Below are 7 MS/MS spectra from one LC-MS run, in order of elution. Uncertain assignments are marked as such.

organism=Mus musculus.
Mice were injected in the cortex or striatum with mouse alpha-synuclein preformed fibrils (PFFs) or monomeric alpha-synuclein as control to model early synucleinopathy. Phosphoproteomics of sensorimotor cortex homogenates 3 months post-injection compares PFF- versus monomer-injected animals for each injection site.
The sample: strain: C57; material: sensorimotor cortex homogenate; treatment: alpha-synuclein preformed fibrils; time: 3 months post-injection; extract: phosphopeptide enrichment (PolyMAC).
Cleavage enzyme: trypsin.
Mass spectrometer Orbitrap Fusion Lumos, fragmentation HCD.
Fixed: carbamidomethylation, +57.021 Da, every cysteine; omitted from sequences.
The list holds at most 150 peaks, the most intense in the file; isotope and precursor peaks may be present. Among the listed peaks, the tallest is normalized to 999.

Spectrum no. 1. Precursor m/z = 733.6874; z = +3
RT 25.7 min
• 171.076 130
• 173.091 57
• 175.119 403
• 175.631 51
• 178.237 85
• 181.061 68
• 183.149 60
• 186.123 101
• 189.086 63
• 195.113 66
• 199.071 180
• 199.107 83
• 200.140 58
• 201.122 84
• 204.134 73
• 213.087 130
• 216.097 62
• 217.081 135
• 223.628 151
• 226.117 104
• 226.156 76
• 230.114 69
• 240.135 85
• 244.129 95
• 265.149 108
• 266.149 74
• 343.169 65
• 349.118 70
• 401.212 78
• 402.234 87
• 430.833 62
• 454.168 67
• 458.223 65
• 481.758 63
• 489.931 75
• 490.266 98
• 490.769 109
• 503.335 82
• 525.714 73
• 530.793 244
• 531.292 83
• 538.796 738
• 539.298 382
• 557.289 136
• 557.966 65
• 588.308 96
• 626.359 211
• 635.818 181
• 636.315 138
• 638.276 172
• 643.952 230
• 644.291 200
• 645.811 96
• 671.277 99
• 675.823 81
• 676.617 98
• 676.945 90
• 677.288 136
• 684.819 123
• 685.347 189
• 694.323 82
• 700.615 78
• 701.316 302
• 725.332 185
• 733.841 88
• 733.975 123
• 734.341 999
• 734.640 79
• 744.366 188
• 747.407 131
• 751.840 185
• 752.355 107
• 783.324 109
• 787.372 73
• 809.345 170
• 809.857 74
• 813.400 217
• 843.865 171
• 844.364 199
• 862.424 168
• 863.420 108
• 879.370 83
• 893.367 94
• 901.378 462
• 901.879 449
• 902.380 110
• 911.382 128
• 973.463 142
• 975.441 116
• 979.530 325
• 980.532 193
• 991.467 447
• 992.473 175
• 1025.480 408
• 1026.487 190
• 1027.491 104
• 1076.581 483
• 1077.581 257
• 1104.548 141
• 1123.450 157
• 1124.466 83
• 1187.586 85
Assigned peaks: 175.119 = y1 | 401.212 = y3 | 626.359 = y5 | 979.530 = y9 | 490.266 = y9^2 | 1076.581 = y10 | 538.796 = y10^2 | 783.324 = b6 | 911.382 = b7 | 1123.450 = b9 | 481.758 = y9-NH3^2 | 635.818 = y12-H2O^2 | 458.223 = b4-H3PO4 | 557.289 = b5-H3PO4 | 685.347 = b6-H3PO4 | 343.169 = b6-H3PO4^2 | 813.400 = b7-H3PO4 | 893.367 = b7-H2O | 1025.480 = b9-H3PO4 | 645.811 = b12-H3PO4^2 | 240.135 = internal PAA | 266.149 = internal PPA | 490.769 = y9^2+i | 539.298 = y10^2+i | 636.315 = y12-H2O^2+i | 980.532 = y9+i | 1026.487 = b9-H3PO4+i | 1027.491 = b9-H3PO4+2i | 1077.581 = y10+i
Best candidate: RTMS(+79.97)VQQPDPPAANPKPER, probability 70%; else RT(+79.97)MSVQQPDPPAANPKPER, probability 25%
Too few site-determining ions to place the modification firmly.
Protein: Membrane-associated phosphatidylinositol transfer protein 3 (Pitpnm3, Q3UHE1)

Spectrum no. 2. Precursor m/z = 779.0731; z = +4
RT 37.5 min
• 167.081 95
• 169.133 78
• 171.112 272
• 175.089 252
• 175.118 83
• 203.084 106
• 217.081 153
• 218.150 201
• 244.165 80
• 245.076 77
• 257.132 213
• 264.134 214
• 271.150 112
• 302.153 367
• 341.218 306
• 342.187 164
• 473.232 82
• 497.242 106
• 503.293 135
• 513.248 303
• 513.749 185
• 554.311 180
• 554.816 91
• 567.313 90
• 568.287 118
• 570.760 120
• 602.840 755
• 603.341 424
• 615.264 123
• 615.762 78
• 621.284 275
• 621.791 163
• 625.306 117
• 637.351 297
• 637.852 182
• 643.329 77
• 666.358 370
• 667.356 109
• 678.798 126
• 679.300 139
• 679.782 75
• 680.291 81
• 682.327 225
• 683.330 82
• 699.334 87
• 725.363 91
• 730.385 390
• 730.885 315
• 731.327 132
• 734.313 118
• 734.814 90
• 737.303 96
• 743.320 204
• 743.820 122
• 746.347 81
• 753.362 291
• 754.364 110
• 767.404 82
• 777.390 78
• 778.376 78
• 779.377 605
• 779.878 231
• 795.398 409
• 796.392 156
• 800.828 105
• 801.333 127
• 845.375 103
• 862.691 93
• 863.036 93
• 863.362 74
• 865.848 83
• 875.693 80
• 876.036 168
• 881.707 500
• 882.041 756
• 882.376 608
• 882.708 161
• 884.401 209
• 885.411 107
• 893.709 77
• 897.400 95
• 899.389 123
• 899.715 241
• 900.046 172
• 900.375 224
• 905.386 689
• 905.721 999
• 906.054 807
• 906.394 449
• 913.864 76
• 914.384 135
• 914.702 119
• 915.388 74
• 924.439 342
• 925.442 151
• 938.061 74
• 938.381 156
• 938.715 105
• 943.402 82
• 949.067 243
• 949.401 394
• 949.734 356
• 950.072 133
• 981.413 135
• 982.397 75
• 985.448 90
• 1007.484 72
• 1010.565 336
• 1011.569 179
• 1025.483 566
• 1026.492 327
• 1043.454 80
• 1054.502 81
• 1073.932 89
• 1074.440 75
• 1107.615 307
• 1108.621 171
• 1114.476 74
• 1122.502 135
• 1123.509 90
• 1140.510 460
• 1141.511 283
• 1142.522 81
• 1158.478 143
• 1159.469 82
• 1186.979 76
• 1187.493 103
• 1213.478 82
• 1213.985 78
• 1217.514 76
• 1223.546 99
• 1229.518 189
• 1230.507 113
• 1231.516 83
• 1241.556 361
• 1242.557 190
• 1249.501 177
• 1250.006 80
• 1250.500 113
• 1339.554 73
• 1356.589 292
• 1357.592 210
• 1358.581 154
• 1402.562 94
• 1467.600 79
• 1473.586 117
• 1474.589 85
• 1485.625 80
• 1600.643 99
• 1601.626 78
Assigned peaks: 218.150 = y2 | 503.293 = y4 | 666.358 = y5 | 795.398 = y6 | 924.439 = y7 | 1025.483 = y8 | 513.248 = y8^2 | 1140.510 = y9 | 570.760 = y9^2 | 1241.556 = y10 | 621.284 = y10^2 | 1356.589 = y11 | 678.798 = y11^2 | 1485.625 = y12 | 743.320 = y12^2 | 1600.643 = y13 | 800.828 = y13^2 | 171.112 = b2 | 302.153 = b3 | 643.329 = b7 | 1054.502 = b11 | 777.390 = y6-H2O | 1007.484 = y8-H2O | 1122.502 = y9-H2O | 1223.546 = y10-H2O | 1339.554 = y11-NH3 | 1467.600 = y12-H2O | 734.313 = y12-H2O^2 | 1073.932 = y18-H3PO4^2 | 1186.979 = y20-H3PO4^2 | 938.381 = b18-H3PO4^2 | 271.150 = internal GGR | 342.187 = internal AGGR | 513.749 = y8^2+i | 621.791 = y10^2+i | 667.356 = y5+i | 679.300 = y11^2+i | 734.814 = y12-H2O^2+i | 743.820 = y12^2+i | 801.333 = y13^2+i | 925.442 = y7+i | 1026.492 = y8+i | 1074.440 = y18-H3PO4^2+i | 1123.509 = y9-H2O+i | 1141.511 = y9+i | 1142.522 = y9+2i | 1242.557 = y10+i | 1357.592 = y11+i
Best candidate: GLMAGGRPEGQYS(+79.97)EDEDTDTEEYREAK, probability 98%
Chemical formula: C124H190N35O55PS; Calculated monoisotopic mass: 3112.2605 Da; Protein: Chaperone Ric-8A (Ric8a, Q3TIR3)

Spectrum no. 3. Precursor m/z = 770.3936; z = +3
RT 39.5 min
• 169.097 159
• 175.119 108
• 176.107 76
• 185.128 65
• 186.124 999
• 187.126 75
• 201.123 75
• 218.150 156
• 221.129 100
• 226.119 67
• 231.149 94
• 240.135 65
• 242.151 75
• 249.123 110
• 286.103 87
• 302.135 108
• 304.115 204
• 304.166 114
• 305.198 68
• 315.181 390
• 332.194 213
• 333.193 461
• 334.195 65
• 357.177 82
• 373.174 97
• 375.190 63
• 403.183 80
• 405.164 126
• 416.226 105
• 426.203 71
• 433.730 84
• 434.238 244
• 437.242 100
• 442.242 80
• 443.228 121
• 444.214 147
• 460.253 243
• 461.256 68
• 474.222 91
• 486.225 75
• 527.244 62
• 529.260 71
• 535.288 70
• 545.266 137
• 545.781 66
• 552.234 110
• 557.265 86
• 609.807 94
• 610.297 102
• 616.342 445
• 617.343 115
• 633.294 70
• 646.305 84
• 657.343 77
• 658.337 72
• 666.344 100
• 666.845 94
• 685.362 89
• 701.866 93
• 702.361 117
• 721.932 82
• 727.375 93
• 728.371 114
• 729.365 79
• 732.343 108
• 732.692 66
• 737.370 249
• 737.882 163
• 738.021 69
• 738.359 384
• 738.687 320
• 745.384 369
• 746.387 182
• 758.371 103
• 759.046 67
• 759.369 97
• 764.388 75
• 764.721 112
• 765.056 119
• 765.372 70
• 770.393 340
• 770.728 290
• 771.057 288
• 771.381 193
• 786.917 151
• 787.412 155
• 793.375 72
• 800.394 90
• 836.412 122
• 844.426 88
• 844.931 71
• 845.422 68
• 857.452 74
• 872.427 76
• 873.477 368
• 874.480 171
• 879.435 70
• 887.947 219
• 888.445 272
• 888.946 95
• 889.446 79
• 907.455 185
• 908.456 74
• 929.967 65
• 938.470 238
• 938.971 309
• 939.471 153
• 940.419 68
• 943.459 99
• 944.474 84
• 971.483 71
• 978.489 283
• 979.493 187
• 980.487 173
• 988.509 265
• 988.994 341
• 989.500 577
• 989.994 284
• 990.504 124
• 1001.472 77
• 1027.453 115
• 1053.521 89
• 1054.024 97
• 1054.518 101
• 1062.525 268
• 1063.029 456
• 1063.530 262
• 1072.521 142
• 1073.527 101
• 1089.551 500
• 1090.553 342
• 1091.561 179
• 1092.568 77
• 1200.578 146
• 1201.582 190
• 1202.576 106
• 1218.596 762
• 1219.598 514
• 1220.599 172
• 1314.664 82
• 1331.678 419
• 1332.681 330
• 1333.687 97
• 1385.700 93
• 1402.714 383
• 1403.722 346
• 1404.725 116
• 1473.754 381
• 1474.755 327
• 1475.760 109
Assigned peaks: 218.150 = y2 | 332.194 = y3 | 460.253 = y4 | 616.342 = y6 | 745.384 = y7 | 873.477 = y8 | 437.242 = y8^2 | 988.509 = y9 | 1089.551 = y10 | 1218.596 = y11 | 609.807 = y11^2 | 1331.678 = y12 | 666.344 = y12^2 | 1402.714 = y13 | 701.866 = y13^2 | 1473.754 = y14 | 737.370 = y14^2 | 786.917 = y15^2 | 844.426 = y16^2 | 887.947 = y17^2 | 938.470 = y18^2 | 988.994 = y19^2 | 1062.525 = y20^2 | 186.124 = b2 | 333.193 = b3 | 434.238 = b4 | 535.288 = b5 | 836.412 = b8 | 907.455 = b9 | 978.489 = b10 | 989.500 = b19^2 | 201.123 = y2-NH3 | 442.242 = y4-H2O | 443.228 = y4-NH3 | 727.375 = y7-H2O | 971.483 = y9-NH3 | 1072.521 = y10-NH3 | 1200.578 = y11-H2O | 1201.582 = y11-NH3 | 1314.664 = y12-NH3 | 657.343 = y12-H2O^2 | 1385.700 = y13-NH3 | 879.435 = y17-NH3^2 | 929.967 = y18-NH3^2 | 1053.521 = y20-H2O^2 | 169.097 = b2-NH3 | 315.181 = b3-H2O | 416.226 = b4-H2O | 305.198 = a3 | 764.388 = precursor-H2O^3 | 770.393 = precursor^3 | 185.128 = internal AI | 221.129 = internal FT-CO | 242.151 = internal VAA | 249.123 = internal FT | 286.103 = internal TSD-H2O | 302.135 = internal SDV | 304.115 = internal TSD | 357.177 = internal DVAA | 373.174 = internal DKE | 403.183 = internal TSDV | 405.164 = internal TTSD | 474.222 = internal ETDK | 187.126 = b2+i | 334.195 = b3+i | 461.256 = y4+i | 617.343 = y6+i | 666.845 = y12^2+i | 746.387 = y7+i | 764.721 = precursor-H2O^3+i | 765.056 = precursor-H2O^3+2i | 770.728 = precursor^3+i | 771.057 = precursor^3+2i | 787.412 = y15^2+i | 844.931 = y16^2+i | 874.480 = y8+i | 888.445 = y17^2+i | 888.946 = y17^2+2i | 889.446 = y17^2+3i | 908.456 = b9+i | 938.971 = y18^2+i | 939.471 = y18^2+2i | 979.493 = b10+i | 989.994 = b19^2+i | 990.504 = b19^2+2i | 1054.024 = y20-H2O^2+i | 1054.518 = y20-H2O^2+2i | 1063.029 = y20^2+i | 1063.530 = y20^2+2i | 1073.527 = y10-NH3+i | 1090.553 = y10+i | 1091.561 = y10+2i | 1092.568 = y10+3i | 1202.576 = y11-NH3+i | 1219.598 = y11+i | 1220.599 = y11+2i | 1332.681 = y12+i | 1333.687 = y12+2i | 1403.722 = y13+i | 1404.725 = y13+2i | 1474.755 = y14+i | 1475.760 = y14+2i
Best candidate: GKFTTSDVAAIETDKEGVQNAK, probability 99%
Chemical formula: C98H161N27O37; Calculated monoisotopic mass: 2308.1547 Da; Protein: Hexokinase-1 (Hk1, P17710)

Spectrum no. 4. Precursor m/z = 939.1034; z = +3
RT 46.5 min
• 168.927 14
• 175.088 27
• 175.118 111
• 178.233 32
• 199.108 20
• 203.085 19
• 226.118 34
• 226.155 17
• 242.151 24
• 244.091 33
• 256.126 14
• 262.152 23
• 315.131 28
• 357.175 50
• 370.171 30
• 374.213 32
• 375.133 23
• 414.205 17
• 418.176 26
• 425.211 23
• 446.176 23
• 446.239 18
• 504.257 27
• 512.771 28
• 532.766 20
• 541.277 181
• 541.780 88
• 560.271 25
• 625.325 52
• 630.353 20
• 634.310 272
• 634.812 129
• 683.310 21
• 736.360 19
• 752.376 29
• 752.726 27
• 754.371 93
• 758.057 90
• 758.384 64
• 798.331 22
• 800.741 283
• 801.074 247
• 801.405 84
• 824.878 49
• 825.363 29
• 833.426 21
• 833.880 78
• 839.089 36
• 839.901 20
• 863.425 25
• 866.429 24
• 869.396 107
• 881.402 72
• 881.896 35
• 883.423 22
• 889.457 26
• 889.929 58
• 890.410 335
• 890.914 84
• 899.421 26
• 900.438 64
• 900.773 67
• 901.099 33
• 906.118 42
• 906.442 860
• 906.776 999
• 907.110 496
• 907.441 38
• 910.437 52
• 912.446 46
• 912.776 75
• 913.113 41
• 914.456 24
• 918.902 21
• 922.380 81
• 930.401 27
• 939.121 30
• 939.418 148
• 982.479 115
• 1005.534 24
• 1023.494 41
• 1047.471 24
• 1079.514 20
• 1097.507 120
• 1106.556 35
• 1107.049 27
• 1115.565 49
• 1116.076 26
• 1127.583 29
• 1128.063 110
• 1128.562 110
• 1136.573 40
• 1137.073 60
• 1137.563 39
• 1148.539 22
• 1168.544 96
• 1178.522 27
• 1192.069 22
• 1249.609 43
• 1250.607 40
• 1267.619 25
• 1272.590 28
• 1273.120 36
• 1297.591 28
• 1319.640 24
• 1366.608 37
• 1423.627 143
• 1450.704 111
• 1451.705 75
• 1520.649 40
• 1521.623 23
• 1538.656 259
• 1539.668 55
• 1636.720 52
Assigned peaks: 175.118 = y1 | 374.213 = y3 | 560.271 = y5 | 512.771 = y10^2 | 541.277 = y11^2 | 1267.619 = y13 | 634.310 = y13^2 | 1249.609 = y26^2 | 203.085 = b2 | 375.133 = b4 | 446.176 = b5 | 883.423 = b10 | 910.437 = y9-NH3 | 504.257 = y10-NH3^2 | 532.766 = y11-NH3^2 | 683.310 = y14-NH3^2 | 839.901 = y18-H3PO4^2 | 1079.514 = b12-NH3 | 1136.573 = b13-NH3 | 625.325 = b14-NH3^2 | 1450.704 = b16-H3PO4 | 754.371 = b17-H3PO4^2 | 175.088 = a2 | 418.176 = a5 | 906.442 = precursor-H3PO4^3 | 226.118 = internal GAP | 242.151 = internal LAG | 244.091 = internal ADG | 315.131 = internal ADGA | 541.780 = y11^2+i | 634.812 = y13^2+i | 906.776 = precursor-H3PO4^3+i | 907.110 = precursor-H3PO4^3+2i | 907.441 = precursor-H3PO4^3+3i | 1451.705 = b16-H3PO4+i
Best candidate: MADGAPLAGVRGGLS(+79.97)DGEGPPGGRGEAQR, probability 90%
Chemical formula: C111H184N39O43PS; Calculated monoisotopic mass: 2814.2869 Da; Protein: Synaptic vesicle glycoprotein 2A (Sv2a, Q9JIS5)

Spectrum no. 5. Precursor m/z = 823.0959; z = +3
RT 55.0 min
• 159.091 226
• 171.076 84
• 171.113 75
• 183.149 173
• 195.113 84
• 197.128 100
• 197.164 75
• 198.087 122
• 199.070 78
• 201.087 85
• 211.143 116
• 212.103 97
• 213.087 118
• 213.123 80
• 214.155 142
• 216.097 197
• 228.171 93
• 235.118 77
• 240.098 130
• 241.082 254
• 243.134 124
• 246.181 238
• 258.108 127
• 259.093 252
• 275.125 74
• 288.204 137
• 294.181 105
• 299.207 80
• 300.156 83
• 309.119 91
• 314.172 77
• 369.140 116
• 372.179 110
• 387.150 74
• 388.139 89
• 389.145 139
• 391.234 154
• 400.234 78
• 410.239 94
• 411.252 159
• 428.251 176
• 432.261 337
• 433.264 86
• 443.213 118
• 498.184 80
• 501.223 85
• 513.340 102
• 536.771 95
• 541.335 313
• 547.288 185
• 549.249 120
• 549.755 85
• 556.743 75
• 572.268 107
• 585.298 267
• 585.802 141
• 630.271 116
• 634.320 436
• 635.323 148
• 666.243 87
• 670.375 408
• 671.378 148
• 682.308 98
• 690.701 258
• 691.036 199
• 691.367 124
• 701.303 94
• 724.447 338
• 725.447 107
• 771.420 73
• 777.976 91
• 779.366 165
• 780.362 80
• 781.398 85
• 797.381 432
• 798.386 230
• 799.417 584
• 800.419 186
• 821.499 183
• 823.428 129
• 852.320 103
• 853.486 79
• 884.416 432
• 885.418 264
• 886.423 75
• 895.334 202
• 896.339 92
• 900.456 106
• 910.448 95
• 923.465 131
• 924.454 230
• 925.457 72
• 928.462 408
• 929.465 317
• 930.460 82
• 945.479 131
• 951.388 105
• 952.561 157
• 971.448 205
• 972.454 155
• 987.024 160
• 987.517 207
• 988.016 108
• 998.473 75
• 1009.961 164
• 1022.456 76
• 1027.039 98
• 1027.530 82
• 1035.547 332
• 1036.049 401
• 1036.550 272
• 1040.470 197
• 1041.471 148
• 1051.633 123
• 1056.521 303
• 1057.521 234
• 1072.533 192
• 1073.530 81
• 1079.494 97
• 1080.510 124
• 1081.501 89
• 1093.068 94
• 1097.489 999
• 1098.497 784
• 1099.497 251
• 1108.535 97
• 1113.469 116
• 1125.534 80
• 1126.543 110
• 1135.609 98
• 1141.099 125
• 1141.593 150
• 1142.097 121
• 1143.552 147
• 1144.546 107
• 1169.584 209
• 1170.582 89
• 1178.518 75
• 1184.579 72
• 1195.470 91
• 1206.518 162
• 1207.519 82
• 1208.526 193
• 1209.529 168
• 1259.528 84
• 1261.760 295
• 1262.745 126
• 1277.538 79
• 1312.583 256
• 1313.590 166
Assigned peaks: 246.181 = y2 | 724.447 = y7 | 853.486 = y8 | 952.561 = y9 | 1051.633 = y10 | 1261.760 = y12 | 777.976 = y15^2 | 1206.518 = b12 | 228.171 = y2-H2O | 369.140 = b7-H2O^2 | 895.334 = b9-H2O | 1108.535 = b12-H3PO4 | 1178.518 = a12 | 725.447 = y7+i | 896.339 = b9-H2O+i | 1207.519 = b12+i
Best candidate: RS(+79.97)SSGEAGTPPVPIVVEPARPGVK, probability 25%; else RSSSGEAGT(+79.97)PPVPIVVEPARPGVK, probability 25%; else RSS(+79.97)SGEAGTPPVPIVVEPARPGVK, probability 20%; else RSSS(+79.97)GEAGTPPVPIVVEPARPGVK, probability 20%
Too few site-determining ions to place the modification firmly.
Protein: Microtubule-associated serine/threonine-protein kinase 1 (Mast1, Q9R1L5)

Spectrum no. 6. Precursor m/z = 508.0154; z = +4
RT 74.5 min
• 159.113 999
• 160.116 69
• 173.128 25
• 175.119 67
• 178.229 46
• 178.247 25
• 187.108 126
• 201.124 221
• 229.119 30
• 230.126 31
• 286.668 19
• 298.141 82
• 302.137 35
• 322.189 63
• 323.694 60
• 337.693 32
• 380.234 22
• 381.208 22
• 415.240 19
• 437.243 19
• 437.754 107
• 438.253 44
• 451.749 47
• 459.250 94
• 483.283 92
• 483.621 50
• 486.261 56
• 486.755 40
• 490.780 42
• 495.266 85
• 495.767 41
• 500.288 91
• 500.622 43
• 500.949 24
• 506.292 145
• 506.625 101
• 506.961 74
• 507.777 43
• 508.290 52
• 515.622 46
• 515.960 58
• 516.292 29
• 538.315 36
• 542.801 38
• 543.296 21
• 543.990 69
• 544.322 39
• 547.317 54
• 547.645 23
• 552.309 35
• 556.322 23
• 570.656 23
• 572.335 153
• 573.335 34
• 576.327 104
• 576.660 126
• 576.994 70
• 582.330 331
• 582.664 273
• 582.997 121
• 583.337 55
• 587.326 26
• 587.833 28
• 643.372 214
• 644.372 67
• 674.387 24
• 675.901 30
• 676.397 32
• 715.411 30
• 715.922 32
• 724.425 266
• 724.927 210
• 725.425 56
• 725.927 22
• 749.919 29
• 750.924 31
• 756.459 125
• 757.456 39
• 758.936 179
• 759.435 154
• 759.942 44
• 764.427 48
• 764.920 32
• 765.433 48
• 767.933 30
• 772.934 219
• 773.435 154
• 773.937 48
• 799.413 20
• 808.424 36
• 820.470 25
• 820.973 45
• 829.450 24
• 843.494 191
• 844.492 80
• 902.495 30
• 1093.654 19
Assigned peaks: 175.119 = y1 | 322.189 = y2 | 459.250 = y3 | 230.126 = y3^2 | 572.335 = y4 | 286.668 = y4^2 | 643.372 = y5 | 756.459 = y6 | 843.494 = y7 | 490.780 = y8^2 | 1093.654 = y9 | 547.317 = y9^2 | 675.901 = y11^2 | 724.425 = y12^2 | 483.283 = y12^3 | 486.261 = y16^4 | 187.108 = b2 | 302.137 = b3 | 538.315 = y9-H2O^2 | 715.411 = y12-H2O^2 | 715.922 = y12-NH3^2 | 758.936 = y13-H3PO4^2 | 799.413 = y13-NH3^2 | 159.113 = a2 | 173.128 = internal SL-CO | 201.124 = internal SL | 229.119 = internal DI | 160.116 = a2+i | 483.621 = y12^3+i | 573.335 = y4+i | 644.372 = y5+i | 676.397 = y11^2+i | 724.927 = y12^2+i | 725.425 = y12^2+2i | 725.927 = y12^2+3i | 757.456 = y6+i | 759.435 = y13-H3PO4^2+i | 759.942 = y13-H3PO4^2+2i | 844.492 = y7+i
Best candidate: SVDIS(+79.97)PTRLHSLALHFR, probability 99%
Chemical formula: C87H142N27O27P; Calculated monoisotopic mass: 2028.0306 Da; Protein: FERM domain-containing protein 4A (Frmd4a, Q8BIE6)

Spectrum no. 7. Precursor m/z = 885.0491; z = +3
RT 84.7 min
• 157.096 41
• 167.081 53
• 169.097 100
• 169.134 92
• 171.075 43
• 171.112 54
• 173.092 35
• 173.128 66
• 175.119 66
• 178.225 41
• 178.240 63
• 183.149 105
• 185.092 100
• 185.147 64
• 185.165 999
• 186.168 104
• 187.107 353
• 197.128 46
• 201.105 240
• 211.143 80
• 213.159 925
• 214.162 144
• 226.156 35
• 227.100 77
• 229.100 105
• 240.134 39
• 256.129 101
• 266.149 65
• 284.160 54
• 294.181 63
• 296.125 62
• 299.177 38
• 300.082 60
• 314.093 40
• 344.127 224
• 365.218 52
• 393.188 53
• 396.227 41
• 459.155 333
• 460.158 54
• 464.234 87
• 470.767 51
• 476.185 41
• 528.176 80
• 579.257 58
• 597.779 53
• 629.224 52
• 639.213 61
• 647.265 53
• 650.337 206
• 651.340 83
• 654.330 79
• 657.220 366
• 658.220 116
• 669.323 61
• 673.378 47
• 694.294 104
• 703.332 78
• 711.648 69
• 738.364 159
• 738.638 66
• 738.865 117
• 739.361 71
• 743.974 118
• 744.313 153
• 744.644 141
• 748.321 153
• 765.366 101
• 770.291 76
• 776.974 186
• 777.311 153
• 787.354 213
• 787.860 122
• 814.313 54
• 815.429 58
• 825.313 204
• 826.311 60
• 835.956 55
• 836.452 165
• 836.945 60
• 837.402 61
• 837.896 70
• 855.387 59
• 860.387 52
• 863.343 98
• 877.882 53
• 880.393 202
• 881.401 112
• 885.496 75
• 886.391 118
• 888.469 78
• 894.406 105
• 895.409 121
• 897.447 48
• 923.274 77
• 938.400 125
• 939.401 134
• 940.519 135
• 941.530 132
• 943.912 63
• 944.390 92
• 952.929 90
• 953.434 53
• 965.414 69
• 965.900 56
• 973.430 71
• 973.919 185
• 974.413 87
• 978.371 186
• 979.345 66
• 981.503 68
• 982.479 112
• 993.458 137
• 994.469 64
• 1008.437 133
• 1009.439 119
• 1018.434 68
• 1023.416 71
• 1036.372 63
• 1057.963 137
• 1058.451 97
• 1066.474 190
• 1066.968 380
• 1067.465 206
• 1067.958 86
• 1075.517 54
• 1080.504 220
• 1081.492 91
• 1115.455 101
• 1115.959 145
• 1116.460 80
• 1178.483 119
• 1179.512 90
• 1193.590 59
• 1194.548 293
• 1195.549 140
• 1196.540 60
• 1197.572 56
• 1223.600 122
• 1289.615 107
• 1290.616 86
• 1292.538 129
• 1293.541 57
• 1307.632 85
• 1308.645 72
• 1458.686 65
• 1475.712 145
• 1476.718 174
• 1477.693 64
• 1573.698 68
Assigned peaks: 187.107 = y2 | 647.265 = y5 | 748.321 = y6 | 863.343 = y7 | 978.371 = y8 | 1178.483 = y10 | 1292.538 = y11 | 1573.698 = y14 | 787.354 = y14^2 | 213.159 = b2 | 169.097 = y2-H2O | 256.129 = y3-H3PO4 | 393.188 = y4-H3PO4 | 650.337 = y6-H3PO4 | 765.366 = y7-H3PO4 | 880.393 = y8-H3PO4 | 1080.504 = y10-H3PO4 | 1194.548 = y11-H3PO4 | 597.779 = y11-H3PO4^2 | 1307.632 = y12-H3PO4 | 1475.712 = y14-H3PO4 | 738.364 = y14-H3PO4^2 | 1115.455 = y20-H3PO4^2 | 185.165 = a2 | 183.149 = internal LP-CO | 201.105 = internal PM-CO | 211.143 = internal LP | 227.100 = internal EP | 229.100 = internal PM | 344.127 = internal PMD | 396.227 = internal PALN | 459.155 = internal PMDD | 186.168 = a2+i | 214.162 = b2+i | 460.158 = internal PMDD+i | 651.340 = y6-H3PO4+i | 738.865 = y14-H3PO4^2+i | 739.361 = y14-H3PO4^2+2i | 787.860 = y14^2+i | 881.401 = y8-H3PO4+i | 1115.959 = y20-H3PO4^2+i | 1116.460 = y20-H3PO4^2+2i | 1195.549 = y11-H3PO4+i | 1293.541 = y11+i | 1308.645 = y12-H3PO4+i | 1476.718 = y14-H3PO4+i
Best candidate: LVLPMDDS(+79.97)EPALNSLDDTRHS(+79.97)PA, probability 98%
Chemical formula: C105H171N29O45P2S; Calculated monoisotopic mass: 2652.1180 Da; Protein: Sodium/hydrogen exchanger 6 (Slc9a6, A1L3P4)